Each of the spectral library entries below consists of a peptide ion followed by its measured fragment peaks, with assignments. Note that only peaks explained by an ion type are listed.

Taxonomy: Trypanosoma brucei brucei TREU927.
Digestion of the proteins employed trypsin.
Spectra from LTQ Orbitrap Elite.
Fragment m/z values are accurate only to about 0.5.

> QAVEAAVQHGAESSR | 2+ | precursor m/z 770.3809
761.7[100%] [precursor-H2O(2+)]
871.5[19%] [y8]
743.3[16%] [y7]
606.3[15%] [y6]
970.6[11%] [y9]
553.3[11%] [b6-NH3]
557.0[10%] [y11(2+)]
1041.6[9%] [y10]
872.5[7%] [y8+i]
744.4[7%] [y7+i]
349.2[6%] [y3]
482.2[6%] [b5-NH3]
971.5[6%] [y9+i]
652.4[5%] [b7-NH3]
621.5[5%] [y12(2+)]
670.9[5%] [y13(2+)]
1112.7[4%] [y11]
1241.7[4%] [y12]
854.5[4%] [y8-NH3]
1174.7[4%] [b12-NH3]
934.7[4%] [b9]
1113.7[3%] [y11+i]
1042.7[3%] [y10+i]
917.6[3%] [b9-NH3]
521.5[3%] [y10(2+)]
570.4[3%] [b6]
607.4[3%] [y6+i]
282.2[2%] [b3-NH3]
552.4[2%] [b6-H2O]
549.4[2%] [y5]
478.3[2%] [y4]
1242.7[2%] [y12+i]
1175.6[2%] [b12-NH3+i]
411.3[1%] [b4-NH3]
918.5[1%] [b9-NH3+i]
554.3[1%] [b6-NH3+i]
Conf.: confident

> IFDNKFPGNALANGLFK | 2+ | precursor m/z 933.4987
1101.6[100%] [y11]
765.4[58%] [b6]
1248.8[37%] [y12]
746.1[28%] [y14(2+)]
833.6[18%] [y8]
766.5[17%] [b6+i]
803.8[16%] [y15(2+)]
618.4[13%] [b5]
464.3[13%] [y4]
601.3[12%] [b5-NH3]
1084.7[10%] [y11-NH3]
877.3[7%] [y16(2+)]
1288.8[6%] [b12]
649.5[5%] [y6]
1271.7[5%] [b12-NH3]
737.6[5%] [a6]
1231.8[5%] [y12-NH3]
1005.6[5%] [a9]
762.6[4%] [y7]
1004.6[4%] [y10]
1104.6[4%] [b10]
490.3[4%] [b4]
1033.6[4%] [b9]
901.6[4%] [b8-H2O]
294.3[4%] [y2]
1085.6[3%] [y11-NH3+i]
619.4[3%] [b5+i]
862.5[3%] [b7]
Conf.: confident

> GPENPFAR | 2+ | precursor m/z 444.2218
490.3[100%] [y4]
435.5[82%] [precursor-H2O(2+)]
604.3[49%] [y5]
398.1[49%] [b4]
491.3[30%] [y4+i]
155.1[24%] [b2]
284.2[23%] [b3]
733.4[21%] [y6]
175.1[17%] [y1]
605.4[17%] [y5+i]
381.2[15%] [b4-NH3]
246.2[12%] [y2]
393.2[10%] [y3]
399.2[8%] [b4+i]
380.3[8%] [b4-H2O]
127.1[6%] [a2]
696.4[6%] [b7-NH3]
266.1[6%] [b3-H2O]
229.1[6%] [y2-NH3]
715.4[6%] [y6-H2O]
625.3[6%] [b6-NH3]
713.4[5%] [b7]
Conf.: confident